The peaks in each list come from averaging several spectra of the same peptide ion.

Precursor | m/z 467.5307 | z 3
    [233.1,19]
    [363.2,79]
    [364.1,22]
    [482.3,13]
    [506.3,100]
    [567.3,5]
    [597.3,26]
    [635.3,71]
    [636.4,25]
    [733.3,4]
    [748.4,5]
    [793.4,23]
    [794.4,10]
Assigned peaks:
b3-H3PO4 363.2
b3-H3PO4 M+1 364.1
y4 506.3
b5-H3PO4 597.3
y5 635.3
y5 M+1 636.4
b6-H2O 748.4
y7 793.4
y7 M+1 794.4
Candidate sequences: {"RHS[Phospho]FSAEMEAR": 0.75, "RHSFS[Phospho]AEMEAR": 0.20}
Too few site-determining ions to place the modification firmly.

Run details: Species sampled: Zea mays. The spectra were recorded with HCD fragmentation. The fragment scans are low resolution (about ±0.5 m/z).